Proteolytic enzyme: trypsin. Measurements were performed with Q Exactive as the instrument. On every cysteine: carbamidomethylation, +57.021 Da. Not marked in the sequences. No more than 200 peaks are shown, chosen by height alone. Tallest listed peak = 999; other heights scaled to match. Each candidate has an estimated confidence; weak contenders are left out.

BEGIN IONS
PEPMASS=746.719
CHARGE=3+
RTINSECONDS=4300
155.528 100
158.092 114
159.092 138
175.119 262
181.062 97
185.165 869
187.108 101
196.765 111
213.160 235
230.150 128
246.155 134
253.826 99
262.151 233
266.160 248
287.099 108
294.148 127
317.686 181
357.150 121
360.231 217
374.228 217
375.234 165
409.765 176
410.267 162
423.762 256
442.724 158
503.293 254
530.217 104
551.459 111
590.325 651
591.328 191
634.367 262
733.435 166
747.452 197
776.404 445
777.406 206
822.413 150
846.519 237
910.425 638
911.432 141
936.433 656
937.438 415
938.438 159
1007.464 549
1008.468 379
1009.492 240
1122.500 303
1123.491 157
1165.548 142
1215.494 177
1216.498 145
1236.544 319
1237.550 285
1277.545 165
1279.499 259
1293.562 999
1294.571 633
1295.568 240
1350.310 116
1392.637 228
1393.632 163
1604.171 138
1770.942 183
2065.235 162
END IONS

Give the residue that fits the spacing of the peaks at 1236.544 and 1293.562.
Gap: 57.018 | Match: glycine (G) | Residue mass: 57.021

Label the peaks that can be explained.
175.119 -> y(1) +R | 262.151 -> y(2) +S | 503.293 -> y(4) +QI | 590.325 -> y(5) +S | 776.404 -> y(6) +W | 936.433 -> y(7) +C | 1007.464 -> y(8) +A | 1122.500 -> y(9) +D | 1236.544 -> y(10) +N | 1293.562 -> y(11) +G | 1392.637 -> y(12) +V | 266.160 -> b(2) +HK | 374.228 -> b(7)^2 | 846.519 -> b(8) +V | 423.762 -> b(8)^2 | 158.092 -> y(1)-NH3 | 185.165 -> int VI-CO | 213.160 -> int VI | 230.150 -> int KT | 287.099 -> int GND | 159.092 -> imm(W) | 591.328 -> y(5) M+1 | 777.406 -> y(6) M+1 | 937.438 -> y(7) M+1 | 938.438 -> y(7) M+2 | 1008.468 -> y(8) M+1 | 1237.550 -> y(10) M+1 | 1294.571 -> y(11) M+1 | 1295.568 -> y(11) M+2 | 1393.632 -> y(12) M+1

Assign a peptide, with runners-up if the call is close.
1. HKTPVIAVVGNDACWSQISR (prob. 95%)

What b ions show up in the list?
b2, b7 and b8.